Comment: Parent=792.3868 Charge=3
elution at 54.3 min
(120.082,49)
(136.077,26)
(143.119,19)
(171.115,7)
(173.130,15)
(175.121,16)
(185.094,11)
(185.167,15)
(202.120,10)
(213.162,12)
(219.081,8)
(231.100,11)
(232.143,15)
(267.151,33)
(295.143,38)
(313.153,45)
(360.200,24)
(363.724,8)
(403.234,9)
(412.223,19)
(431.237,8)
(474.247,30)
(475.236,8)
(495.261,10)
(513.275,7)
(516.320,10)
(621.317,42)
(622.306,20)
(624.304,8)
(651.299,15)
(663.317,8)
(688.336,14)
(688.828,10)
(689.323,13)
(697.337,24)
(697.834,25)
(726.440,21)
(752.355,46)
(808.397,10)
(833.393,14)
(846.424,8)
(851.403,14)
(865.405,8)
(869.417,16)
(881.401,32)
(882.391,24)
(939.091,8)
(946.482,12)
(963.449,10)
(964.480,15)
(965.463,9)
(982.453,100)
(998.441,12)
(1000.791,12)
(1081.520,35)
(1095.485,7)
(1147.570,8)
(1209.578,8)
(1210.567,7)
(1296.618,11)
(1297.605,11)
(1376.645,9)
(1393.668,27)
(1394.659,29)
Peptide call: VLM[Oxidation]ASTSYLPSQVTEMFNQGR, probability 0.99
Mods: oxidation on M3 | Elemental formula: C102H163N27O34S2 | Bond coverage: 15 of 20 | From protein: WD repeat domain phosphoinositide-interacting protein 2 (WIPI2, Q9Y4P8) | Residues: 298-318 | Species: Homo sapiens | Residues the ladder does not order: V1-L2, S5-Y8, N18-Q19
Ion assignments:
120.082  F immonium
136.077  Y immonium
175.121  y1
185.094  int PS
185.167  a2
213.162  b2
219.081  int M[Oxidation]A
231.100  int TE
232.143  y2
295.143  int PSQ-H2O
313.153  int PSQ
360.200  b3
412.223  int PSQV
431.237  b4
474.247  y4
513.275  int PSQVT
621.317  y5
688.336  b7-H2O
688.828  y12-NH3++
697.337  y12++
697.834  y12++ isotope
752.355  y6
851.403  b8-H2O
869.417  b8
881.401  y7
982.453  y8
1081.520  y9
1209.578  y10
1296.618  y11
1376.645  y12-NH3
1393.668  y12
1394.659  y12 isotope

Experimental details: Source species: Homo sapiens. Enzyme: trypsin. Precursor fragmentation: HCD.